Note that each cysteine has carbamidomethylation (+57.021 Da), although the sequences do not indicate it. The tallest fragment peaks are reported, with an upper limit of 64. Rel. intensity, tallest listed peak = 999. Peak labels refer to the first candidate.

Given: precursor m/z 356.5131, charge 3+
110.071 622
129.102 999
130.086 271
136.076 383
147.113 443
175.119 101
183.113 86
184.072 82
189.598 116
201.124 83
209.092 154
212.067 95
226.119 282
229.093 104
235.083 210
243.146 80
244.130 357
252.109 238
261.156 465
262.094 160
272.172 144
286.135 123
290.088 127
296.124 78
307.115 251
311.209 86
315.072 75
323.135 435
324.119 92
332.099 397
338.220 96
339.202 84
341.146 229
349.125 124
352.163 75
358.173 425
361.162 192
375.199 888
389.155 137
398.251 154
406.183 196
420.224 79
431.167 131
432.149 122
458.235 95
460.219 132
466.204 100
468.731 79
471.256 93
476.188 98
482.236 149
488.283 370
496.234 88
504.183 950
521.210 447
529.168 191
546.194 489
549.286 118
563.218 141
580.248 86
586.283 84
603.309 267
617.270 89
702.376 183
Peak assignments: y1 147.113, y2 261.156, y3 375.199, y4 488.283, y5 603.309, y6 702.376, y7++ 420.224, b2 229.093, b5 580.248, y1-H2O 129.102, y1-NH3 130.086, y2-H2O 243.146, y2-NH3 244.130, y3-NH3 358.173, y4-NH3 471.256, y5-NH3 586.283, y8-NH3++ 468.731, b2-NH3 212.067, b3-NH3 349.125, b5-NH3 563.218, HVD internal 352.163, NHVD internal 466.204, Imm-H 110.071
Top candidate: NNHVDLNNK
Confidence: 0.99
Modified residues: none | Formula: C43H70N16O16 | Precursor mass error: +1.8 ppm | Intensity explained: 45% | Bonds covered: 7 of 8 | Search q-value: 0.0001 | From protein: DegV family EDD domain-containing protein (GQ588_11935, A0A857DLL1) | Residues: 218-226 | Organism: Dehalobacter restrictus | Order not shown by the fragments: none

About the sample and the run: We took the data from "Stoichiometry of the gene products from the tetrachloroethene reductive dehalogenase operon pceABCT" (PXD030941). Sample origin: Dehalobacter restrictus. Proteolytic enzyme: trypsin. The measurements used Orbitrap Exploris 480 as the mass spectrometer and HCD for fragmentation.